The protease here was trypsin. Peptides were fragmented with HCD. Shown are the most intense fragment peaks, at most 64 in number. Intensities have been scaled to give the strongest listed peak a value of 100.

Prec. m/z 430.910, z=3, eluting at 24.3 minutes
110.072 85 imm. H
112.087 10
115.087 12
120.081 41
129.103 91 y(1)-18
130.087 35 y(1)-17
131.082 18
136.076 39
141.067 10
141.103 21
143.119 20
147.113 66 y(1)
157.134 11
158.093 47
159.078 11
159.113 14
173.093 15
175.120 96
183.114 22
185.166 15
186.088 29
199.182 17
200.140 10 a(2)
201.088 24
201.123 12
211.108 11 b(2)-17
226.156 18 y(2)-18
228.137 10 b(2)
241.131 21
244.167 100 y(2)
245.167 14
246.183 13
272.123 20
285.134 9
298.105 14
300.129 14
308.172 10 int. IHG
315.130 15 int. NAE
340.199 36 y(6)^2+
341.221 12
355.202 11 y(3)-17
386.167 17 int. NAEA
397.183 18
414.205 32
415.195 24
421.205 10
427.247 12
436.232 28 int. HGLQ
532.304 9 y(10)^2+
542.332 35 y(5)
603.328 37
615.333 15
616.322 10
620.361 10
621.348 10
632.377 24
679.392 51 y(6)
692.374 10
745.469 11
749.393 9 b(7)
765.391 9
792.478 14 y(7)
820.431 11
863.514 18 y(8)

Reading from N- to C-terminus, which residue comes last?
Lysine [K].

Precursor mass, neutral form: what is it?
Multiplying (m/z − 1.00728) by 3 gives a neutral mass of 1289.708 Da.

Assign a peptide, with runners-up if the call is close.
1) INAEAIHGLQPK, 0.99

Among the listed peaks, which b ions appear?
b2 and b7.

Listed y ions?
y1, y2, y5, y6, y7, y8 and y10.

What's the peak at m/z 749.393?
The ion b(7) gives the peak at m/z 749.393; it corresponds to the first 7 residues (INAEAIH), charge 1+.

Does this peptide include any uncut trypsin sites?
No missed cleavages.